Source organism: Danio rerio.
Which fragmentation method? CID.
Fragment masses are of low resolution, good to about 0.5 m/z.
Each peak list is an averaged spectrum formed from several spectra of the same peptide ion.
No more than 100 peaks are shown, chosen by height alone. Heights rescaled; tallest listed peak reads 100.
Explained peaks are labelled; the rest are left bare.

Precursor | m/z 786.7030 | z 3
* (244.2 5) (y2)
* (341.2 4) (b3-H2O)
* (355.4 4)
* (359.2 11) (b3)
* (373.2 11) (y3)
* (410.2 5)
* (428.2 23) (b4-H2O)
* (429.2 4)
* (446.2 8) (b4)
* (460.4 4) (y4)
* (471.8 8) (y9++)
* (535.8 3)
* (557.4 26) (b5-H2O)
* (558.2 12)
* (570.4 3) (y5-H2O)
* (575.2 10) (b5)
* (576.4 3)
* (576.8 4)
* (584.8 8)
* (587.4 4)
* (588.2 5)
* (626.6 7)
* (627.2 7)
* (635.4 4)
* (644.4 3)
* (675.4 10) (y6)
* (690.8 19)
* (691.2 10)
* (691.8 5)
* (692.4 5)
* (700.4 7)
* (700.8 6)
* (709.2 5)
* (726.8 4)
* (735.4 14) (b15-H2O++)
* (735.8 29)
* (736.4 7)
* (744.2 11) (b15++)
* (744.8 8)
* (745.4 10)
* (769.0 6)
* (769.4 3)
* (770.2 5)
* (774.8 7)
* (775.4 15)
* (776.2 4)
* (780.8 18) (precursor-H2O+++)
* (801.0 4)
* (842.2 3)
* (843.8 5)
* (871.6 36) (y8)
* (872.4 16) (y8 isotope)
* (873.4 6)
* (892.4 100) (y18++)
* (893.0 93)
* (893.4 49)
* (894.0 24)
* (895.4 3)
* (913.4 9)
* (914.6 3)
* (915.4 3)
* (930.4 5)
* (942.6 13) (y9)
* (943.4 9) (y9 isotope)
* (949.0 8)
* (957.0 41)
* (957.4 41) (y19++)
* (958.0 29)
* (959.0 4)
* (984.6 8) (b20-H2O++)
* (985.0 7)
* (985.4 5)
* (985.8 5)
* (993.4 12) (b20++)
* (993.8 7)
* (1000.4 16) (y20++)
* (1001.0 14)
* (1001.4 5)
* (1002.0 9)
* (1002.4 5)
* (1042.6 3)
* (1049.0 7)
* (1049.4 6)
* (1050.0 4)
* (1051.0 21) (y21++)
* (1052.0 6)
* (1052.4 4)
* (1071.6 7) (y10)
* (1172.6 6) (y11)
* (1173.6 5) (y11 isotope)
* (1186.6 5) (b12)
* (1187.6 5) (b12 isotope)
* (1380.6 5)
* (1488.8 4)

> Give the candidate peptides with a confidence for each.
[Acetyl]-SQTSEPSADAAVTEAPVSQSEPK
Estimated confidence: very high

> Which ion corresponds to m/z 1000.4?
It is y20++ at m/z 1000.4: the last 20 residues (SEPSADAAVTEAPVSQSEPK), charge 2+.

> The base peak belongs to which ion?
The ion y18++ gives the peak at m/z 892.4; it corresponds to the last 18 residues (PSADAAVTEAPVSQSEPK), charge 2+.

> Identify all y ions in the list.
y2, y3, y4, y6, y8, y9, y10, y11, y18, y19, y20 and y21.